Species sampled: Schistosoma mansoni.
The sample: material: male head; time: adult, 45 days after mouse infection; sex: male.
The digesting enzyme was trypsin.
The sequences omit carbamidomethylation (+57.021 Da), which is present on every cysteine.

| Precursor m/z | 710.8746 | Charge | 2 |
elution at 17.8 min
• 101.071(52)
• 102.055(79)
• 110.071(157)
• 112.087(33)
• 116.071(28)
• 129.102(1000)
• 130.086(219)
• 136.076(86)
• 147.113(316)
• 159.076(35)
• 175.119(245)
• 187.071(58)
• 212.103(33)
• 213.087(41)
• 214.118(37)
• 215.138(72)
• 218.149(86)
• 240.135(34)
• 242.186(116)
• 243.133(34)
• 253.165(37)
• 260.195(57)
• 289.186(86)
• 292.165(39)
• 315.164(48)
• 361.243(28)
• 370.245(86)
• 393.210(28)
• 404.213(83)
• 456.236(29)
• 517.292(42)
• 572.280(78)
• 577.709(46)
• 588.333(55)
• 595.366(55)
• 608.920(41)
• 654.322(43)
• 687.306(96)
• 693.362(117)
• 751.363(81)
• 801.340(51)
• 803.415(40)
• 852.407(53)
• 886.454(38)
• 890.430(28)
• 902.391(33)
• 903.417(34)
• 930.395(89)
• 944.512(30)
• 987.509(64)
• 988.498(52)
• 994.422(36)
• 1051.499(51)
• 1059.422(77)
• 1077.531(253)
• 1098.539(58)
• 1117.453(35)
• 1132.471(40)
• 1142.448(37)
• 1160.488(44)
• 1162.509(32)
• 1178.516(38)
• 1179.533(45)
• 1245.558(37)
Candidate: LKQTM(ox)SQAIDAAK (prob. 99%)
PTMs: oxidation on M5
Elemental formula: C59H105N17O21S
Intensity explained: 44%
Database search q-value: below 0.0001
Measured neutral mass: 1419.735 Da
Order not fixed by the main ion series: L1-K2, T4-Q7
Peak labels: 101.071: imm Q, 129.102: y1-H2O+, 130.086: y1-NH3+, 147.113: y1+, 218.149: y2+, 242.186: b2+, 289.186: y3+, 370.245: b3+, 393.210: y8-H2O++, 404.213: y4+, 517.292: y5+, 588.333: y6+, 987.509: y10-CH4SO+, 1051.499: y10+